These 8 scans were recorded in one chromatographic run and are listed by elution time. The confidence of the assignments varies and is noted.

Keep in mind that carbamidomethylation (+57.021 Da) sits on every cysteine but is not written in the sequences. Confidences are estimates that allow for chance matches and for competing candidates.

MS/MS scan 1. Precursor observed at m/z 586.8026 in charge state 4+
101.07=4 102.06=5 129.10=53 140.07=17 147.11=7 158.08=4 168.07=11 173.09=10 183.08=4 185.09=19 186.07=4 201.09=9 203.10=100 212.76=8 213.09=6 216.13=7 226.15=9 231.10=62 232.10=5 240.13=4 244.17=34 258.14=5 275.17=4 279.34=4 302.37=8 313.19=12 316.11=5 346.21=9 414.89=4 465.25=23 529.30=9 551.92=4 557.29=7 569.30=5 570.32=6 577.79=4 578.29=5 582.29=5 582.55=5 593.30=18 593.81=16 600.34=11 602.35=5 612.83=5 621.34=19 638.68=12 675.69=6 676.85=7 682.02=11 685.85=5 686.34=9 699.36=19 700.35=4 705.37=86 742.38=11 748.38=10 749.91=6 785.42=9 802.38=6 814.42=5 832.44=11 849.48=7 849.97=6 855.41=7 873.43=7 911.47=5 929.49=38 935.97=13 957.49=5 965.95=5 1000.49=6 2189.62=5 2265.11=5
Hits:
1. TEAEDTKAKEPSKPTETEKPK, 0.99
Modified residues: none
Calculated mass: 2343.1805 Da
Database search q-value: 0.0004
Source protein: Neurofilament heavy polypeptide (Nefh, P19246)
Order not fixed by the main ion series: A3-E4, P11-S12, T15-E16, T17-K19
Fragment matches:
  102.06 imm. E
  129.10 y1-H2O
  147.11 y1
  173.09 internal-EA-CO
  183.08 internal-EA-H2O
  185.09 internal-PS
  201.09 internal-EA
  203.10 a2
  213.09 b2-H2O
  216.13 internal-SK
  226.15 y2-H2O
  231.10 b2
  232.10 b2 iso1
  240.13 internal-KE-H2O
  244.17 y2
  258.14 internal-KE
  313.19 internal-PSK
  316.11 internal-AED
  465.25 y8^2
  529.30 y9^2
  582.29 p-H2O^4
  582.55 p-NH3^4
  600.34 y16^3
  602.35 y5
  612.83 y11-NH3^2
  621.34 y11^2
  638.68 y17^3
  676.85 y12-H2O^2
  685.85 y12^2
  686.34 internal-PTETEK
  705.37 y19^3
  748.38 y20^3
  749.91 y13^2
  785.42 y14^2
  814.42 y7-H2O
  832.44 y7
  849.48 y15^2
  849.97 y15^2 iso1
  911.47 y8-H2O
  929.49 y8

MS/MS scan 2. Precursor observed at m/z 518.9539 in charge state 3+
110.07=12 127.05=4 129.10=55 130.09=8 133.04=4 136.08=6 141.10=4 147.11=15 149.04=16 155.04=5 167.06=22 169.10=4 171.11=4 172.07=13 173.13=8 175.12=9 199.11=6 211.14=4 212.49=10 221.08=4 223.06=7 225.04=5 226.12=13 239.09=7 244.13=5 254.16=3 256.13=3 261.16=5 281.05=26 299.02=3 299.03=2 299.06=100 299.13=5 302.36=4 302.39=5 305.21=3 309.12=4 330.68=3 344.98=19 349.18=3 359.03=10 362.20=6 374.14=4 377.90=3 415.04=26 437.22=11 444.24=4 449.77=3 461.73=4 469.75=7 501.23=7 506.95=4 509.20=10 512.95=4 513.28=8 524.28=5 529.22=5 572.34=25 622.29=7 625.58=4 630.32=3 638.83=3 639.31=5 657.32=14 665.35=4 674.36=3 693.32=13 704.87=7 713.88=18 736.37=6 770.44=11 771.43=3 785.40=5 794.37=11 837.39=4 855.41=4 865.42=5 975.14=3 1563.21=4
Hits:
1. KPASGTDKPTPLTNK, 0.99
Modified residues: none
Calculated mass: 1553.8413 Da
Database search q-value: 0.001
Source protein: Arf-GAP with SH3 domain, ANK repeat and PH domain-containing protein 2 (Asap2, Q7SIG6)
Order not fixed by the main ion series: A3-D7, P9-T10, P11-L12
Fragment matches:
  129.10 y1-H2O
  130.09 y1-NH3
  147.11 y1
  244.13 y2-NH3
  256.13 internal-PAS
  261.16 y2
  362.20 y3
  449.77 y8^2
  512.95 p-H2O^3
  513.28 p-NH3^3
  524.28 b6-H2O
  529.22 internal-PASGTD
  572.34 y5
  639.31 b7-H2O
  657.32 b7
  665.35 y13^2
  704.87 b14^2
  713.88 y14^2
  770.44 y7

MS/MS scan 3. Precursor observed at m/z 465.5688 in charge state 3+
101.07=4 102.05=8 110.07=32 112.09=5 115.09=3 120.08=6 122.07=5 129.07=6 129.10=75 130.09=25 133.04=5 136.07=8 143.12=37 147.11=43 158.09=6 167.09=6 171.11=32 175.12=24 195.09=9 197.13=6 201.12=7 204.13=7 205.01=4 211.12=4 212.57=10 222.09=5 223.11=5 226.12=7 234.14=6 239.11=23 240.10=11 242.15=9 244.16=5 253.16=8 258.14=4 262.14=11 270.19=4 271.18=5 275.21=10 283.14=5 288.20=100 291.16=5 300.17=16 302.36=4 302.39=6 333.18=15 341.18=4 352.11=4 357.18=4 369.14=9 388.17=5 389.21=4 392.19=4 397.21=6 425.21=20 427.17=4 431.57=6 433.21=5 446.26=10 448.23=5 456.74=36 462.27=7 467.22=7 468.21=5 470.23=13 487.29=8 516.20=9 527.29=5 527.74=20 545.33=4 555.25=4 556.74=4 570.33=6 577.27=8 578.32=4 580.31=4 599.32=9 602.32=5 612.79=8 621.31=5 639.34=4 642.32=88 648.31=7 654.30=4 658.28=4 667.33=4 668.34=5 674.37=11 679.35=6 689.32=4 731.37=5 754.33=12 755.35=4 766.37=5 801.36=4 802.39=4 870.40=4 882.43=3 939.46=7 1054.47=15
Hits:
1. RAIDGVTFSEGDK, 0.99
Modified residues: none
Calculated mass: 1393.6838 Da
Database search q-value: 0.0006
Source protein: Neural cell adhesion molecule 2 (Ncam2, Q6RKB3)
Order not fixed by the main ion series: R1-I3, T7-G11
Fragment matches:
  102.05 imm. E
  112.09 imm. R-NH3
  120.08 imm. F
  129.10 y1-H2O
  130.09 y1-NH3
  147.11 y1
  171.11 b3^2
  211.12 b2-NH3
  262.14 y2
  392.19 y7^2
  433.21 y8-NH3^2
  470.23 y9^2
  527.74 y10^2
  882.43 y8
  939.46 y9
  1054.47 y10

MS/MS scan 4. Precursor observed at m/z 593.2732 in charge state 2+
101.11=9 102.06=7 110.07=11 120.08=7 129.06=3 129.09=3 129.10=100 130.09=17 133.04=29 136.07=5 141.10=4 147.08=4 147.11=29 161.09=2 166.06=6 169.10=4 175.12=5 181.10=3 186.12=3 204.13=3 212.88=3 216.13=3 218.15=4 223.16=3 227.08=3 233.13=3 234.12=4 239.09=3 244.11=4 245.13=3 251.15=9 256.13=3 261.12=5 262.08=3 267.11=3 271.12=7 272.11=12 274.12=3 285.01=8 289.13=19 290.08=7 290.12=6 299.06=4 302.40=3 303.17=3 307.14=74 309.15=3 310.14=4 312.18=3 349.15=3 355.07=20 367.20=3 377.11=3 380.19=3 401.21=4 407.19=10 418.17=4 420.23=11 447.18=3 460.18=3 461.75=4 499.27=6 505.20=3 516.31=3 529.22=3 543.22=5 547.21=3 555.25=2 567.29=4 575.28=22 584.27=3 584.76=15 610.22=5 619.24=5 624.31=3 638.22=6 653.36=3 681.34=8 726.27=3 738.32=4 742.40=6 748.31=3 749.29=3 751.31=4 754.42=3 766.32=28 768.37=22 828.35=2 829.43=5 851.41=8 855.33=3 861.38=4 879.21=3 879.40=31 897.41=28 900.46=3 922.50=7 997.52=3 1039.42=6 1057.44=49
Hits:
1. KCESGGFICK, 0.99
Modified residues: only the fixed ones
Calculated mass: 1184.5318 Da
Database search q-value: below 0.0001
Order not fixed by the main ion series: none
Fragment matches:
  101.11 a1
  102.06 imm. E
  120.08 imm. F
  129.10 y1-H2O
  130.09 y1-NH3
  133.04 imm. C(cam)
  147.11 y1
  262.08 internal-CE-CO
  271.12 b2-H2O
  272.11 b2-NH3
  274.12 internal-IC
  289.13 b2
  290.08 internal-CE
  290.12 y2-NH3
  307.14 y2
  349.15 internal-SGGF
  377.11 internal-CES
  418.17 b3
  420.23 y3
  505.20 b4
  529.22 y9^2
  567.29 y4
  584.27 p-H2O^2
  584.76 p-NH3^2
  619.24 b6
  624.31 y5
  681.34 y6
  738.32 a7
  748.31 b7-H2O
  749.29 b7-NH3
  766.32 b7
  768.37 y7
  851.41 a8
  861.38 b8-H2O
  879.40 b8
  897.41 y8
  1039.42 b9
  1057.44 y9
Probably mixed in: IHEGCEEPATHNALAK [z=3] - y2 218.15, b2 251.15, b3 380.19, y5 516.31, y6 653.36, b6 726.27, y7 754.42, b7 855.33, y9 922.50

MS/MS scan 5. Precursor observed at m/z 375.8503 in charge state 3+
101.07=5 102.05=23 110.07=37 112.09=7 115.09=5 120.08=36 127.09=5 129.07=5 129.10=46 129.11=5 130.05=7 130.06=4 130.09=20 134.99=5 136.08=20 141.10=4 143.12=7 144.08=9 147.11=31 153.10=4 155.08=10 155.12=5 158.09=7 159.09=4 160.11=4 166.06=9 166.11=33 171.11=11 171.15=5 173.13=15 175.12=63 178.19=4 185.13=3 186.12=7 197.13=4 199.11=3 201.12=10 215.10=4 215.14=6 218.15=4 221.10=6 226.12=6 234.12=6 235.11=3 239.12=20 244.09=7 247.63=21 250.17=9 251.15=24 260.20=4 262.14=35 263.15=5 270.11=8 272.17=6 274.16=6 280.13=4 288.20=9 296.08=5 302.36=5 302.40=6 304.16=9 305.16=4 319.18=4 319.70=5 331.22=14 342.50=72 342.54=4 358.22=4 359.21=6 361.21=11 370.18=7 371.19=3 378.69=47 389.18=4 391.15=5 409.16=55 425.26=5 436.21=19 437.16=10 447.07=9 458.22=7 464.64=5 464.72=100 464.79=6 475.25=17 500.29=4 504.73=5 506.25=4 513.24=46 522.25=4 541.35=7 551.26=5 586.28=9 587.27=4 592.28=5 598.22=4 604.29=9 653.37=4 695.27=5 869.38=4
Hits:
1. EEKGCLFSR, 0.75
2. anything else, 0.25
Fragment matches:
  102.05 a1
  112.09 imm. R-NH3
  120.08 imm. F
  129.11 imm. R
  158.09 y1-NH3
  175.12 y1
  370.18 y6^2

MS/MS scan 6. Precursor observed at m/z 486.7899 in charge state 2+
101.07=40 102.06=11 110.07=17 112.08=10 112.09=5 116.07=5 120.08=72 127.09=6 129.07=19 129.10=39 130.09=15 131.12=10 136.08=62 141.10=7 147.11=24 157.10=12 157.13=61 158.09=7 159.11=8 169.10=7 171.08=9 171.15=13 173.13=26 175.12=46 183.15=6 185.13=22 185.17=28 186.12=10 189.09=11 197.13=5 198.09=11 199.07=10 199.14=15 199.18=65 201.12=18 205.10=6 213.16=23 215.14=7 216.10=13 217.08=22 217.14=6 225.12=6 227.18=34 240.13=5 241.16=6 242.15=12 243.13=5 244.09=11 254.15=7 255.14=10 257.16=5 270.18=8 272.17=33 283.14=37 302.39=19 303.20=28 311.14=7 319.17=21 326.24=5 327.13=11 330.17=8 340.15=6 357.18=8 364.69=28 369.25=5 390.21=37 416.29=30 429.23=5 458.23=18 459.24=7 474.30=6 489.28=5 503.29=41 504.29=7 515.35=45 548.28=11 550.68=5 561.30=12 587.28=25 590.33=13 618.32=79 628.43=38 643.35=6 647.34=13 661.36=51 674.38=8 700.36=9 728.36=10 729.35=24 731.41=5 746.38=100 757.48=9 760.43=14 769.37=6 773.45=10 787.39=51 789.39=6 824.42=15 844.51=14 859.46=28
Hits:
1. NTEILAALK, 0.85
2. anything else, 0.15
Modified residues: none
Calculated mass: 971.5651 Da
Order not fixed by the main ion series: N1-T2, L5-L8
Fragment matches:
  102.06 imm. E
  129.10 y1-H2O
  130.09 y1-NH3
  147.11 y1
  198.09 b2-H2O
  199.07 b2-NH3
  216.10 b2
  327.13 b3-H2O
  458.23 b4
  515.35 y5
  628.43 y6
  757.48 y7

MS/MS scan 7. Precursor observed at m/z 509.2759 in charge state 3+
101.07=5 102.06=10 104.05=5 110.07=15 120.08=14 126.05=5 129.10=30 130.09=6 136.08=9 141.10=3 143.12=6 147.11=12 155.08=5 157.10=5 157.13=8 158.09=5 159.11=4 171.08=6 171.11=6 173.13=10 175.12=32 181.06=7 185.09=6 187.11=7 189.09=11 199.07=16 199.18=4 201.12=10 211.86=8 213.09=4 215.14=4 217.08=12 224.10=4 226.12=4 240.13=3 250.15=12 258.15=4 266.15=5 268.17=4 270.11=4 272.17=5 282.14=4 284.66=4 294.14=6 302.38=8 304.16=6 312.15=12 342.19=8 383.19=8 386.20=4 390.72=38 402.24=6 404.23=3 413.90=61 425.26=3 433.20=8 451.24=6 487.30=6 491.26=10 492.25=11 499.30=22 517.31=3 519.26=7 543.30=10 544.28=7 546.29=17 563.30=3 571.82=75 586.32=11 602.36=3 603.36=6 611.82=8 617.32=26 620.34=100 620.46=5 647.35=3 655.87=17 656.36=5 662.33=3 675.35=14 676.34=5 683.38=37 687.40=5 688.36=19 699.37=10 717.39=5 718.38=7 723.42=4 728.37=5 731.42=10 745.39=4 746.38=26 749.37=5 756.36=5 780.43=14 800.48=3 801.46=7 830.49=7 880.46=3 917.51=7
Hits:
1. KEFGGVGAPPSPGVAR, 0.99
Modified residues: none
Calculated mass: 1524.8049 Da
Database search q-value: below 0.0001
Source protein: Synaptojanin-1 (Synj1, Q8CHC4)
Order not fixed by the main ion series: F3-G5, V6-G7, G13-A15
Fragment matches:
  102.06 imm. E
  120.08 imm. F
  158.09 y1-NH3
  175.12 y1
  226.12 internal-GAP
  240.13 b2-H2O
  250.15 y5^2
  258.15 b2
  266.15 internal-APP
  282.14 internal-PPS
  284.66 y6-H2O^2
  342.19 y7^2
  390.72 y8^2
  402.24 y4
  491.26 a5
  499.30 y5
  519.26 b5
  586.32 y6
  647.35 a7
  675.35 b7
  676.34 b15^2
  683.38 y7
  699.37 y15^2
  718.38 a8
  728.37 b8-H2O
  746.38 b8
  780.43 y8

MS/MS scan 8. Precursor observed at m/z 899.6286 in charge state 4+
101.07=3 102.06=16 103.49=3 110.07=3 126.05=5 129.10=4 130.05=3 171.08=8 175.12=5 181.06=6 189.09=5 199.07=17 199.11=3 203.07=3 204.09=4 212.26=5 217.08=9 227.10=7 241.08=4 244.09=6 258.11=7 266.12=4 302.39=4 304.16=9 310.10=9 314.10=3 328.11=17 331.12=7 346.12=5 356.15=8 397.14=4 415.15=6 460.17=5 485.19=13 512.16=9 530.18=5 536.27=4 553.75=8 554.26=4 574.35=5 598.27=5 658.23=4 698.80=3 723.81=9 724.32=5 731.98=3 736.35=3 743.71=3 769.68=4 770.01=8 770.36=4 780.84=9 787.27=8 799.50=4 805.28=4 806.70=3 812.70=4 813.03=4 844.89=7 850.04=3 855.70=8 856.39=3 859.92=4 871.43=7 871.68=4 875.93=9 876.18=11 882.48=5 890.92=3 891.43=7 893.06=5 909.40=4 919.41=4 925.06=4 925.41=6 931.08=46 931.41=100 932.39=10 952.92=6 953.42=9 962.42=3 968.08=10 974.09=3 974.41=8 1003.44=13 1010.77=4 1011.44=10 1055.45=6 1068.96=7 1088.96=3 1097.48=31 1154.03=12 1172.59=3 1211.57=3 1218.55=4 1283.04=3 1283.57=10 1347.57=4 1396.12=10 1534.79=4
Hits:
1. ESESDQEPEEEIGMTSEKNPQDEQERMEER, 0.99
Modified residues: none
Calculated mass: 3594.4846 Da
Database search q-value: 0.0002
Source protein: Isoform 3 of Ankyrin-2 (Ank2, Q8C8R3-3)
Order not fixed by the main ion series: E1-S2, S4-Q6, P20-D22, E23-R26, M27-E28
Fragment matches:
  101.07 imm. Q
  102.06 a1
  175.12 y1
  189.09 a2
  199.07 b2-H2O
  199.11 internal-EP-CO
  203.07 internal-SD
  217.08 b2
  227.10 internal-EP
  244.09 internal-DQ
  258.11 internal-QE
  304.16 y2
  328.11 b3-H2O
  331.12 internal-SDQ
  346.12 b3
  356.15 internal-EPE
  415.15 b4-H2O
  460.17 internal-ESDQ
  485.19 internal-EPEE
  530.18 b5-H2O
  553.75 y8^2
  554.26 y8^2 iso1
  598.27 internal-PEEEI
  658.23 b6-H2O
  723.81 y11^2
  724.32 y11^2 iso1
  731.98 y18^3
  769.68 y19^3
  770.01 y19^3 iso1
  770.36 y19^3 iso2
  780.84 y12^2
  787.27 b7-H2O
  805.28 b7
  812.70 y20^3
  813.03 y20^3 iso1
  844.89 y13^2
  855.70 y21^3
  909.40 y14^2
  931.08 y23^3
  931.41 y23^3 iso1
  952.92 y15^2
  953.42 y15^2 iso1
  974.09 y24^3
  974.41 y24^3 iso1
  1003.44 y16^2
  1011.44 b26^3
  1068.96 y17^2
  1088.96 y18-NH3^2
  1097.48 y18^2
  1154.03 y19^2
  1218.55 y20^2
  1283.04 y21^2
  1347.57 y22^2
  1396.12 y23^2

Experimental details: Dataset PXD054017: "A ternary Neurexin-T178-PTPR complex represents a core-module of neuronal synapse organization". The study's record names Mus musculus and Rattus norvegicus. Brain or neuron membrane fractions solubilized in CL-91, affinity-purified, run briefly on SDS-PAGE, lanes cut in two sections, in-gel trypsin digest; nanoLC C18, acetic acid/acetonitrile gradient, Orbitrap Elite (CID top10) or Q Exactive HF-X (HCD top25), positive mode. Experimental condition: material: brain membrane fraction; treatment: none (input membranes); method: Q Exactive HF-X, HCD top25. The peptides come from proteins digested with trypsin. Note that fragmentation was by HCD.